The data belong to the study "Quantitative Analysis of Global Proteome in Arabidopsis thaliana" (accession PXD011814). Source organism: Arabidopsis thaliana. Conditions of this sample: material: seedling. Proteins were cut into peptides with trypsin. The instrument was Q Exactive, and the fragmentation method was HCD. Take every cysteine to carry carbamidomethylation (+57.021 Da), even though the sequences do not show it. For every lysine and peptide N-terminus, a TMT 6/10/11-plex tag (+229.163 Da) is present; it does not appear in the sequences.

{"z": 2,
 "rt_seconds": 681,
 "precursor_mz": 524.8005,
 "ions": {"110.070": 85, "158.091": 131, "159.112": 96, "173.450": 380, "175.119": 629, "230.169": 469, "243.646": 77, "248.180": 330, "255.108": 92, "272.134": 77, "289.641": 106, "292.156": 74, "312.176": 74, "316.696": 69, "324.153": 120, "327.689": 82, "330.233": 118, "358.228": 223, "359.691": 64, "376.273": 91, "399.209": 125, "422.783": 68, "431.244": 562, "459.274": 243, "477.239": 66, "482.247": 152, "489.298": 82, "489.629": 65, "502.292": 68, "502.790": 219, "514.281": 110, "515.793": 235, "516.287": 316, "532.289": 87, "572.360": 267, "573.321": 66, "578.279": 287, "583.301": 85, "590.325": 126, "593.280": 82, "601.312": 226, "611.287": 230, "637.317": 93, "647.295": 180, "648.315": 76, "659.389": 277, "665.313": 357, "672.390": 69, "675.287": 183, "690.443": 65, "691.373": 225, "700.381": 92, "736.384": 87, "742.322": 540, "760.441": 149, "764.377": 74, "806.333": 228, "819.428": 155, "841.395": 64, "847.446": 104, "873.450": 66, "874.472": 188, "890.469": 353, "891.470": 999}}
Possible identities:
1. QTLSTNR 0.99
Modified residues: only the fixed ones; Theoretical neutral mass: 1047.5876 Da; Explained intensity: 32%; Cleavages seen: 6 of 6; Stretches of unproven order: none
Assigned peaks: 158.09: y1-NH3, 175.12: y1, 230.17: intact tag, 272.13: y2-NH3, 330.23: a1, 358.23: b1, 459.27: b2, 477.24: y4, 515.79: p-H2O++, 516.29: p-NH3++, 572.36: b3, 590.33: y5, 659.39: b4, 691.37: y6, 760.44: b5, 874.47: b6